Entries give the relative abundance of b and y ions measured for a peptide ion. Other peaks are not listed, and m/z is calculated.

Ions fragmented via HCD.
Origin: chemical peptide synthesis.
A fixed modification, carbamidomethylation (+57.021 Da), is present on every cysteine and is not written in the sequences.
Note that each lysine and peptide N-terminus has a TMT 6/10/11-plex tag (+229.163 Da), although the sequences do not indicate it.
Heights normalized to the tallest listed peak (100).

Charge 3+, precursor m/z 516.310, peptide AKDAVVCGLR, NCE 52
mz 175.119 intensity 55 "y1"
mz 288.203 intensity 3 "y2"
mz 301.207 intensity 11 "b1"
mz 329.736 intensity 3 "b2^2"
mz 345.224 intensity 8 "y3"
mz 387.250 intensity 100 "b3^2"
mz 422.768 intensity 47 "b4^2"
mz 472.302 intensity 22 "b5^2"
mz 505.255 intensity 6 "y4"
mz 521.837 intensity 5 "b6^2"
mz 604.324 intensity 5 "y5"
mz 630.363 intensity 2 "b8^2"
mz 703.392 intensity 3 "y6"
mz 773.492 intensity 5 "b3"
mz 774.429 intensity 15 "y7"
mz 844.529 intensity 3 "b4"
mz 889.456 intensity 2 "y8"
mz 943.598 intensity 2 "b5"

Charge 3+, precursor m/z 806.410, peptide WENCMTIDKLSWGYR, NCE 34
mz 175.119 intensity 25 "y1"
mz 338.182 intensity 3 "y2"
mz 395.204 intensity 6 "y3"
mz 416.250 intensity 14 "b1"
mz 569.832 intensity 100 "y7^2"
mz 581.283 intensity 6 "y4"
mz 627.346 intensity 5 "y8^2"
mz 659.335 intensity 7 "b3"
mz 668.315 intensity 10 "y5"
mz 683.888 intensity 3 "y9^2"
mz 734.411 intensity 4 "y10^2"
mz 781.399 intensity 7 "y6"
mz 799.932 intensity 5 "y11^2"
mz 818.915 intensity 16 "b9^2"
mz 875.457 intensity 10 "b10^2"
mz 879.947 intensity 4 "y12^2"
mz 918.973 intensity 13 "b11^2"
mz 936.969 intensity 13 "y13^2"
mz 950.406 intensity 3 "b5"
mz 1001.490 intensity 13 "y14^2"
mz 1012.013 intensity 4 "b12^2"
mz 1040.523 intensity 5 "b13^2"
mz 1051.454 intensity 5 "b6"
mz 1122.055 intensity 12 "b14^2"
mz 1138.657 intensity 6 "y7"
mz 1253.684 intensity 3 "y8"
mz 1279.565 intensity 14 "b8"

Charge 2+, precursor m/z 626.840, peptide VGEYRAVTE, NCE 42
mz 148.060 intensity 15 "y1"
mz 249.108 intensity 26 "y2"
mz 329.239 intensity 21 "b1"
mz 386.260 intensity 14 "b2"
mz 417.737 intensity 38 "b5^2"
mz 453.256 intensity 5 "b6^2"
mz 502.790 intensity 7 "b7^2"
mz 515.303 intensity 100 "b3"
mz 553.314 intensity 7 "b8^2"
mz 575.315 intensity 5 "y5"
mz 678.366 intensity 36 "b4"
mz 738.378 intensity 69 "y6"
mz 905.504 intensity 5 "b6"
mz 924.442 intensity 45 "y8"

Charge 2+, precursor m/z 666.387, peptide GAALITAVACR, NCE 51
mz 175.119 intensity 34 "y1"
mz 287.192 intensity 28 "b1"
mz 335.150 intensity 5 "y2"
mz 358.229 intensity 51 "b2"
mz 406.187 intensity 6 "y3"
mz 429.266 intensity 95 "b3"
mz 505.255 intensity 3 "y4"
mz 542.350 intensity 100 "b4"
mz 576.292 intensity 3 "y5"
mz 655.434 intensity 27 "b5"
mz 677.340 intensity 3 "y6"
mz 756.482 intensity 11 "b6"
mz 790.424 intensity 1 "y7"
mz 827.519 intensity 2 "b7"

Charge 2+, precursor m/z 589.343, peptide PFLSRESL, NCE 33
mz 132.102 intensity 34 "y1"
mz 219.134 intensity 68 "y2"
mz 415.758 intensity 94 "b5^2"
mz 474.291 intensity 49 "b2"
mz 480.279 intensity 81 "b6^2"
mz 504.278 intensity 11 "y4"
mz 523.795 intensity 89 "b7^2"
mz 587.375 intensity 100 "b3"
mz 591.310 intensity 29 "y5"
mz 674.407 intensity 41 "b4"
mz 704.394 intensity 31 "y6"
mz 851.462 intensity 29 "y7"

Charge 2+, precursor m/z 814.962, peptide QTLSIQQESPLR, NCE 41
mz 175.119 intensity 83 "y1"
mz 288.203 intensity 3 "y2"
mz 358.229 intensity 87 "b1"
mz 385.256 intensity 37 "y3"
mz 459.276 intensity 61 "b2"
mz 472.288 intensity 77 "y4"
mz 572.361 intensity 48 "b3"
mz 601.330 intensity 11 "y5"
mz 659.393 intensity 100 "b4"
mz 729.389 intensity 11 "y6"
mz 772.477 intensity 34 "b5"
mz 857.448 intensity 14 "y7"
mz 900.535 intensity 32 "b6"
mz 970.532 intensity 11 "y8"
mz 1028.594 intensity 10 "b7"
mz 1057.564 intensity 26 "y9"
mz 1157.636 intensity 8 "b8"
mz 1170.648 intensity 18 "y10"
mz 1244.668 intensity 4 "b9"
mz 1271.695 intensity 27 "y11"

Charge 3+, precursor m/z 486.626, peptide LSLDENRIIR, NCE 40
mz 175.119 intensity 100 "y1"
mz 279.198 intensity 5 "y4^2"
mz 288.203 intensity 34 "y2"
mz 336.219 intensity 70 "y5^2"
mz 343.254 intensity 37 "b1"
mz 400.741 intensity 68 "y6^2"
mz 401.287 intensity 33 "y3"
mz 430.286 intensity 74 "b2"
mz 458.254 intensity 4 "y7^2"
mz 514.796 intensity 5 "y8^2"
mz 529.296 intensity 40 "b7^2"
mz 543.370 intensity 27 "b3"
mz 558.312 intensity 20 "y9^2"
mz 585.838 intensity 6 "b8^2"
mz 642.380 intensity 7 "b9^2"
mz 658.397 intensity 89 "b4"
mz 671.431 intensity 2 "y5"
mz 787.440 intensity 15 "b5"
mz 800.474 intensity 4 "y6"
mz 901.483 intensity 8 "b6"
mz 915.501 intensity 3 "y7"
mz 1028.585 intensity 1 "y8"
mz 1057.584 intensity 2 "b7"
mz 1115.617 intensity 2 "y9"

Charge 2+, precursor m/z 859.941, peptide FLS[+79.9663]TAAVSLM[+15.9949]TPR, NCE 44
mz 175.119 intensity 32 "y1"
mz 272.172 intensity 77 "y2"
mz 373.219 intensity 20 "y3"
mz 377.239 intensity 100 "b1"
mz 490.323 intensity 33 "b2"
mz 829.406 intensity 5 "b5"
mz 900.443 intensity 4 "b6"

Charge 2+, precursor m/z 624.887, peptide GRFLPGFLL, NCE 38
mz 132.102 intensity 12 "y1"
mz 245.186 intensity 33 "y2"
mz 287.192 intensity 1 "b1"
mz 352.226 intensity 16 "b4^2"
mz 400.753 intensity 9 "b5^2"
mz 429.263 intensity 40 "b6^2"
mz 443.293 intensity 7 "b2"
mz 481.795 intensity 1 "y8^2"
mz 502.798 intensity 100 "b7^2"
mz 546.329 intensity 15 "y5"
mz 559.340 intensity 48 "b8^2"
mz 590.361 intensity 6 "b3"
mz 659.413 intensity 3 "y6"
mz 703.445 intensity 10 "b4"
mz 857.519 intensity 13 "b6"
mz 962.582 intensity 1 "y8"
mz 1004.588 intensity 21 "b7"
mz 1117.672 intensity 2 "b8"

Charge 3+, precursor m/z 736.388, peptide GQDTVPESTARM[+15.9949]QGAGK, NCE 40
mz 287.192 intensity 16 "b1"
mz 376.276 intensity 12 "y1"
mz 415.250 intensity 16 "b2"
mz 433.297 intensity 25 "y2"
mz 504.334 intensity 14 "y3"
mz 530.277 intensity 100 "b3"
mz 532.298 intensity 2 "y8^2"
mz 561.356 intensity 42 "y4"
mz 626.337 intensity 3 "y10^2"
mz 631.325 intensity 65 "b4"
mz 686.357 intensity 23 "b11^2"
mz 689.414 intensity 21 "y5"
mz 739.385 intensity 5 "y12^2"
mz 788.919 intensity 1 "y13^2"
mz 827.446 intensity 4 "b6"
mz 836.450 intensity 2 "y6"
mz 839.443 intensity 2 "y14^2"
mz 956.489 intensity 20 "b7"
mz 1043.521 intensity 6 "b8"
mz 1144.568 intensity 5 "b9"
mz 1215.605 intensity 9 "b10"
mz 1371.707 intensity 3 "b11"
mz 1477.763 intensity 1 "y12"
mz 1831.881 intensity 6 "b16"